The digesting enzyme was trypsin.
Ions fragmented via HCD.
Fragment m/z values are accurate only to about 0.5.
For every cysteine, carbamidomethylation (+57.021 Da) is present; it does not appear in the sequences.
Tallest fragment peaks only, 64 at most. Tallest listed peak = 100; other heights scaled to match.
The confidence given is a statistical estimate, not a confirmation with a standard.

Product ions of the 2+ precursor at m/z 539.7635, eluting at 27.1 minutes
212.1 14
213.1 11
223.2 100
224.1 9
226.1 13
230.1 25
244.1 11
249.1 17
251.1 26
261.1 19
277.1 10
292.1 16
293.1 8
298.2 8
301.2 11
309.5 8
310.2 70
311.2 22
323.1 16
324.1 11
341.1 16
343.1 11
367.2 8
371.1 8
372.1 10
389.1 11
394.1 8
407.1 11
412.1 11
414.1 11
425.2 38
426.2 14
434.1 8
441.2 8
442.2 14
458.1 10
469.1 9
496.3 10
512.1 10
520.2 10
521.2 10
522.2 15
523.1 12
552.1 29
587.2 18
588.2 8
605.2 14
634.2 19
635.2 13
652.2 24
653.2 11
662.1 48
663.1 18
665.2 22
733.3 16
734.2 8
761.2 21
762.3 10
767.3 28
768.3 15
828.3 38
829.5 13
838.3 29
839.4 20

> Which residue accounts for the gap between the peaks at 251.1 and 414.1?
The difference is 163.0, which corresponds to tyrosine (Y), residue mass 163.1.

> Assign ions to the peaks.
y2 +NK (261.1); y3 +Q (389.1); y4 +Y (552.1); y5 +L (665.2); y6 +Y (828.3); b2 +SY (251.1); b3 +Y (414.1); y2-NH3 (244.1); y3-H2O (371.1); a2 (223.2); y6 M+1 (829.5)

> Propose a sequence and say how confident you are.
SYYLYQNK
Match confidence: 99%
Lower-ranked matches: nothing close

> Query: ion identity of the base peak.
Peak m/z 223.2 -> a2: the first 2 residues (SY), charge 1+, minus CO.